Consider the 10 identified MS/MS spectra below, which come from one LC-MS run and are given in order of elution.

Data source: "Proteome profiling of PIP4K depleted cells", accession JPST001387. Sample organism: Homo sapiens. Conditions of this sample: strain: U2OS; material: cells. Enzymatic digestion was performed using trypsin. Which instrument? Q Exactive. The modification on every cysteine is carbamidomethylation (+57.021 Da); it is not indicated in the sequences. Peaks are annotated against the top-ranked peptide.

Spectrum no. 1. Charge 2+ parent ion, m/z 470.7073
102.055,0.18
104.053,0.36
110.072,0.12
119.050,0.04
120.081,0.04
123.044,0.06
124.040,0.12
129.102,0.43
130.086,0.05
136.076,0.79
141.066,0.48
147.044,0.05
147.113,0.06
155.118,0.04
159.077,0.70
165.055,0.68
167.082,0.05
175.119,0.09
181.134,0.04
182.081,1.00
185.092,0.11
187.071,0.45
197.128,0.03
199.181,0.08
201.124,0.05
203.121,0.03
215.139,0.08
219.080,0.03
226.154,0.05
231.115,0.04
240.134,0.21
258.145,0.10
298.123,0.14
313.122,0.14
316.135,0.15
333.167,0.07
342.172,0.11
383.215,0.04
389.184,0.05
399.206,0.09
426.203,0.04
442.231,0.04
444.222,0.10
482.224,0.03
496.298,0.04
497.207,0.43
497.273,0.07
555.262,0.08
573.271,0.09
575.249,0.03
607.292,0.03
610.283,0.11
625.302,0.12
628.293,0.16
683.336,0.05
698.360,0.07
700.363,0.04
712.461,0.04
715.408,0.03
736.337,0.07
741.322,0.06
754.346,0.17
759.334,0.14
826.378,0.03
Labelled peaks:
182.08 → y1
313.12 → y2
497.21 → y4
625.30 → y5
754.35 → y6
187.07 → b2
628.29 → b6
759.33 → b7
607.29 → y5-H2O
736.34 → y6-H2O
426.20 → b4-H2O
610.28 → b6-H2O
741.32 → b7-H2O
159.08 → a2
167.08 → PS-H2O internal
185.09 → PS internal
219.08 → SM internal
226.15 → KP internal
240.13 → EK-H2O internal
258.15 → EK internal
298.12 → PSM-H2O internal
316.14 → PSM internal
442.23 → EKPS internal
102.06 → imm(E)
104.05 → imm(M)
136.08 → imm(Y)
Call: GEEKPSMY - very high, 99%
Mods: none
Formula: C40H61N9O15S
Bonds covered: 5 of 7
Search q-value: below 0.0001

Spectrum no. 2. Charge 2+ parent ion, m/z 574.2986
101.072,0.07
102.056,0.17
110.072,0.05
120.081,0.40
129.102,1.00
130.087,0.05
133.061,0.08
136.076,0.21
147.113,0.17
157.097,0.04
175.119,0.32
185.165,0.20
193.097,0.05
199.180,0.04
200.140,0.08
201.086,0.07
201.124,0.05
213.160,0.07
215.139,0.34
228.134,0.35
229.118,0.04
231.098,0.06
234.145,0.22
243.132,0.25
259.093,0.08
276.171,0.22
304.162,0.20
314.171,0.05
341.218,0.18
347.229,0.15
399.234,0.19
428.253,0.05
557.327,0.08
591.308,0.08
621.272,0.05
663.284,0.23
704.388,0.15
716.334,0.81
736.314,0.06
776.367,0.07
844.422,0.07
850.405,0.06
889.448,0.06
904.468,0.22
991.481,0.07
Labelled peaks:
175.12 → y1
716.33 → y5
991.48 → y7
157.10 → b2
304.16 → b3
844.42 → b7
129.10 → a2
276.17 → a3
259.09 → EE internal
102.06 → imm(E)
120.08 → imm(F)
Call: GVFKPWEER - very high, 99%
Mods: none
Formula: C54H78N14O14
Bonds covered: 5 of 8
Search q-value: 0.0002

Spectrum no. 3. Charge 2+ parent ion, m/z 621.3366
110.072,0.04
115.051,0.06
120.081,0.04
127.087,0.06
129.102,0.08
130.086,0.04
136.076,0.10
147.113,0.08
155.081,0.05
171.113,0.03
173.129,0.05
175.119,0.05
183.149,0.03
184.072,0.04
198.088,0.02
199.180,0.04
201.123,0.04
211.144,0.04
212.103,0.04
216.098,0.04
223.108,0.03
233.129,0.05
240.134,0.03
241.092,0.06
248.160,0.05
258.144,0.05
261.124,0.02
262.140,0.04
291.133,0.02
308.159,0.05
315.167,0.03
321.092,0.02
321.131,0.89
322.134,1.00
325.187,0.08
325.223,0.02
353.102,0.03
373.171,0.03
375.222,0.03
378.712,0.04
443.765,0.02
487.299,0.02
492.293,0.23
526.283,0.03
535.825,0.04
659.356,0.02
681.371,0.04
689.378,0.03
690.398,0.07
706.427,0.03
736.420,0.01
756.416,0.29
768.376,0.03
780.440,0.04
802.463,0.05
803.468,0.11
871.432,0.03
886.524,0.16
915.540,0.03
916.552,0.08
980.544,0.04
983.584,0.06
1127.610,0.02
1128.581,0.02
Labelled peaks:
175.12 → y1
756.42 → y6
378.71 → y6²⁺
1128.58 → y10
171.11 → b2
258.14 → b3
240.13 → b3-H2O
Call: LGSLDPGWLQR - high, 90%
Mods: none
Formula: C56H88N16O16
Bonds covered: 5 of 10
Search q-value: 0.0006

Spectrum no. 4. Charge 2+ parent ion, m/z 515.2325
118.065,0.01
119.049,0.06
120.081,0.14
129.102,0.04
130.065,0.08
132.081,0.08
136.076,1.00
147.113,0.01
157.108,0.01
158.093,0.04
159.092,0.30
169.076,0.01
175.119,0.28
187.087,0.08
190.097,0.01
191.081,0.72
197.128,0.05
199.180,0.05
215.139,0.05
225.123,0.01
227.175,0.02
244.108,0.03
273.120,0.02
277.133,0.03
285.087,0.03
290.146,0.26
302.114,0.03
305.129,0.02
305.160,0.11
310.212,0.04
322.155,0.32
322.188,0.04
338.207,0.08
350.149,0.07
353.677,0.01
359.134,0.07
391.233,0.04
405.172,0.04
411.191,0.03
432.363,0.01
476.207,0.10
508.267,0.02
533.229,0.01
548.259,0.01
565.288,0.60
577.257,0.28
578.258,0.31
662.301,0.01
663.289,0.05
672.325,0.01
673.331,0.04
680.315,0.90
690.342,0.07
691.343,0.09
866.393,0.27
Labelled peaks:
175.12 → y1
322.19 → y2
508.27 → y3
565.29 → y4
680.32 → y5
866.39 → y6
350.15 → b2
157.11 → y1-H2O
158.09 → y1-NH3
305.16 → y2-NH3
548.26 → y4-NH3
662.30 → y5-H2O
663.29 → y5-NH3
322.16 → a2
244.11 → GW internal
302.11 → WD internal
359.13 → WDG internal
120.08 → imm(F)
136.08 → imm(Y)
159.09 → imm(W)
Call: YWDGWFR - very high, 99%
Mods: none
Formula: C52H60N12O11
Bonds covered: 6 of 6
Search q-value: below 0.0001

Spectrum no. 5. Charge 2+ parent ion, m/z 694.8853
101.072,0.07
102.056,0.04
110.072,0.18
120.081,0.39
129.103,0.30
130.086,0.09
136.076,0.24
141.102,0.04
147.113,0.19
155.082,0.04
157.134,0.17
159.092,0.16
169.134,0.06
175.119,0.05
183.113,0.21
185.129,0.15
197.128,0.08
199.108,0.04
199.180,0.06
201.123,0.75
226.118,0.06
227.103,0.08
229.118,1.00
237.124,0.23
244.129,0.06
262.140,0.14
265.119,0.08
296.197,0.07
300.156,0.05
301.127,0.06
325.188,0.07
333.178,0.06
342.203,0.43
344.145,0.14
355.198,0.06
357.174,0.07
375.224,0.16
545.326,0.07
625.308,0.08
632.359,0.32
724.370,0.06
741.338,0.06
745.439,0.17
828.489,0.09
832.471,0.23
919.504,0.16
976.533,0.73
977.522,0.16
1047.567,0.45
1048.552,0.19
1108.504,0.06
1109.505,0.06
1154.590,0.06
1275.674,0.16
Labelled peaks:
147.11 → y1
262.14 → y2
375.22 → y3
545.33 → y5
632.36 → y6
745.44 → y7
832.47 → y8
919.50 → y9
976.53 → y10
1047.57 → y11
1275.67 → y13
229.12 → b2
342.20 → b3
129.10 → y1-H2O
130.09 → y1-NH3
244.13 → y2-H2O
201.12 → a2
157.13 → LA-CO internal
185.13 → LA internal
300.16 → DLA internal
357.17 → DLAG internal
Call: IDLAGSSLSGILDK - very high, 99%
Mods: none
Formula: C60H105N15O22
Bonds covered: 12 of 13
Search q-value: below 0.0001

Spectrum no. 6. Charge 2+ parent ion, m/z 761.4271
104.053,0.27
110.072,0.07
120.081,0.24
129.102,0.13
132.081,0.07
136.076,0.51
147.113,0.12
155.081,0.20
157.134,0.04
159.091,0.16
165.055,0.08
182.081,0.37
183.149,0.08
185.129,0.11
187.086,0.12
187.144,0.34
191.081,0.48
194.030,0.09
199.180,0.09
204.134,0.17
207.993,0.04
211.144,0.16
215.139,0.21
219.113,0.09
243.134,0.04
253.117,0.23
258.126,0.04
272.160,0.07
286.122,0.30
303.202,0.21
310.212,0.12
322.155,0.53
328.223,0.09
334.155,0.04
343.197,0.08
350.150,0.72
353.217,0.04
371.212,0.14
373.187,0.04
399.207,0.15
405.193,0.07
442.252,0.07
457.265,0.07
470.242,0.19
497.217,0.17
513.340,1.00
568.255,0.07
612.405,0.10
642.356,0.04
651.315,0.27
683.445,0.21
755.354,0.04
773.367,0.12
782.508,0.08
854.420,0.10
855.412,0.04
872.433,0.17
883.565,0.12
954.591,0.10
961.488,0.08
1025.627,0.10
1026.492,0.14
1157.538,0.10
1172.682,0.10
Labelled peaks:
147.11 → y1
204.13 → y2
303.20 → y3
513.34 → y5
612.41 → y6
683.45 → y7
782.51 → y8
883.57 → y9
954.59 → y10
1025.63 → y11
1172.68 → y12
350.15 → b2
497.22 → b3
568.26 → b4
129.10 → y1-H2O
322.16 → a2
183.15 → PL-CO internal
211.14 → PL internal
219.11 → FA internal
272.16 → ATV internal
310.21 → VPL internal
334.16 → WF internal
343.20 → AATV internal
405.19 → WFA internal
120.08 → imm(F)
136.08 → imm(Y)
159.09 → imm(W)
Call: YWFAATVAVPLVGK - very high, 99%
Mods: none
Formula: C76H112N16O17
Bonds covered: 11 of 13
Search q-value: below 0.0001

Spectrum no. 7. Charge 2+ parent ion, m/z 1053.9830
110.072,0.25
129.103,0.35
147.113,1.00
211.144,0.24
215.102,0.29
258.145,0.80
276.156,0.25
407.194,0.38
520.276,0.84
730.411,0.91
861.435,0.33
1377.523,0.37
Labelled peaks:
147.11 → y1
276.16 → y2
407.19 → y3
520.28 → y4
730.41 → y6
861.44 → y7
1377.52 → b12
129.10 → y1-H2O
258.15 → y2-H2O
211.14 → PI internal
215.10 → DV internal
110.07 → imm(H)
Call: GDVDMSEVEHFMPILMEK - high, 90%
Mods: none
Formula: C91H143N21O30S3
Bonds covered: 6 of 17
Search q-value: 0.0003

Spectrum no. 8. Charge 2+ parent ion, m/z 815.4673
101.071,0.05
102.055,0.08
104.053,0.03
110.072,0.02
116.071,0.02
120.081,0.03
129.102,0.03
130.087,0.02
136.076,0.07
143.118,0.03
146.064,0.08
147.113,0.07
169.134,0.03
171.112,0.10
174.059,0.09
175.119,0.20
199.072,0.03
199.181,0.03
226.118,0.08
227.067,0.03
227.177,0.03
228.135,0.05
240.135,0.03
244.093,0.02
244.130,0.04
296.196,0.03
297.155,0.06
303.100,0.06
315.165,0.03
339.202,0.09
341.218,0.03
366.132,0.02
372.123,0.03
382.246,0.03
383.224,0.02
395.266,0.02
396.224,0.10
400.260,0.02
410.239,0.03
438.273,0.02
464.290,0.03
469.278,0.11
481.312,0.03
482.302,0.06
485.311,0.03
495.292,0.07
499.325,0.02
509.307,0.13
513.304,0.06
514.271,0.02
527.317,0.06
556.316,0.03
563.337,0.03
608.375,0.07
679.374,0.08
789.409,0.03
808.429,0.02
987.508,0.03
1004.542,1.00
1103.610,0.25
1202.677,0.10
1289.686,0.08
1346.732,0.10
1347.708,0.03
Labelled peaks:
175.12 → y1
679.37 → y5
808.43 → y6
1004.54 → y8
1103.61 → y9
1202.68 → y10
1346.73 → y12
171.11 → b2
341.22 → b4
527.32 → b6
987.51 → y8-NH3
410.24 → b5-H2O
509.31 → b6-H2O
608.38 → b7-H2O
143.12 → a2
499.33 → a6
199.18 → LL-CO internal
226.12 → GSV-H2O internal
227.18 → LL internal
228.14 → GLG internal
244.13 → GSV internal
296.20 → VVP internal
315.17 → GLGS internal
395.27 → VVPV internal
102.06 → imm(E)
136.08 → imm(Y)
Call: LGLGSVVPVEYLLDR - very high, 99%
Mods: none
Formula: C75H124N18O22
Bonds covered: 9 of 14
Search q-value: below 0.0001

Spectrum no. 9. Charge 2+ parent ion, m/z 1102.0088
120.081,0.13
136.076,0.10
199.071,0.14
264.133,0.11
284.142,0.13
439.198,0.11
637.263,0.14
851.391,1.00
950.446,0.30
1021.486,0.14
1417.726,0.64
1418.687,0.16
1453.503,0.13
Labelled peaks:
851.39 → y7
950.45 → y8
1021.49 → y9
1417.73 → y12
439.20 → b3
637.26 → b5-H2O
264.13 → a2
284.14 → PW internal
120.08 → imm(F)
136.08 → imm(Y)
Call: QYFSEMPWLAVPYTDEAR - high, 90%
Mods: none
Formula: C102H143N23O30S
Bonds covered: 5 of 17
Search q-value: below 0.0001

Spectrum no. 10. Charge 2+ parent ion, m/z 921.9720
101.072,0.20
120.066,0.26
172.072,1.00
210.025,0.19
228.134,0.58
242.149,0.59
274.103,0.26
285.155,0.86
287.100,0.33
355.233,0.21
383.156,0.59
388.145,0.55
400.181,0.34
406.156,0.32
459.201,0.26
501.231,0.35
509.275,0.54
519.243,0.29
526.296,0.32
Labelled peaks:
120.07 → y1
406.16 → y4
519.24 → y5
172.07 → b2
285.16 → b3
526.30 → b5
274.10 → y3-H2O
388.15 → y4-H2O
501.23 → y5-H2O
509.28 → b5-NH3
228.13 → NL internal
242.15 → LQ internal
287.10 → NGD internal
355.23 → LQL internal
400.18 → LNGD internal
459.20 → NCLA internal
101.07 → imm(Q)
Call: GNLQLLQNCLAVLNGDT - high, 90%
Mods: only the fixed ones
Formula: C77H131N23O27S
Bonds covered: 6 of 16
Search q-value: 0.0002